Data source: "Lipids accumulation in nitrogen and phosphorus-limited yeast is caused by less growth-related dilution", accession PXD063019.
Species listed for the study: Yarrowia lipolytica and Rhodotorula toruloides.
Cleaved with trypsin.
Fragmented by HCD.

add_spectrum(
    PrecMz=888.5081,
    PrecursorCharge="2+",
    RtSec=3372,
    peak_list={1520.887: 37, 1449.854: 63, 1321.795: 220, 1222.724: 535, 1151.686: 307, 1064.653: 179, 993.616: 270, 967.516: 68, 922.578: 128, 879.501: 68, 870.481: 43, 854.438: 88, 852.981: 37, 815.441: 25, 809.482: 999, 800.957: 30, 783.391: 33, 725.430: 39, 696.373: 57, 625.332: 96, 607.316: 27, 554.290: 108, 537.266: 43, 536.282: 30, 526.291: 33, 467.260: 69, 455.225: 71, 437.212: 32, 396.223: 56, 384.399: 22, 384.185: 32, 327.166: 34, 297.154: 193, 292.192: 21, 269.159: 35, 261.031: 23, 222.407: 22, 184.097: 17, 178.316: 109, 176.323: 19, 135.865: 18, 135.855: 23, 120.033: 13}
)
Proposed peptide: ASPAQVASAALPRPAQLK
Chance of being right: 0.50
Alternative assignments: ASPAQVASAAIPRPAQLK (0.50)
Observed mass: 1775.002 Da
Assigned peaks, taking the likeliest candidate:
922.58 → y8
993.62 → y9 +A
1064.65 → y10 +A
1151.69 → y11 +S
1222.72 → y12 +A
1321.80 → y13 +V
1449.85 → y14 +Q
725.43 → y14 2+
1520.89 → y15 +A
809.48 → y16 2+ +P
852.98 → y17 2+ +S
327.17 → b4
455.23 → b5 +Q
554.29 → b6 +V
625.33 → b7 +A
783.39 → b9 +SA
854.44 → b10 +A
967.52 → b11 +L
800.96 → y16-NH3 2+
437.21 → b5-H2O
536.28 → b6-H2O
537.27 → b6-NH3
607.32 → b7-H2O
879.50 → precursor-H2O 2+
297.15 → internal PAQ
384.19 → internal SPAQ
396.22 → internal PAQV
467.26 → internal PAQVA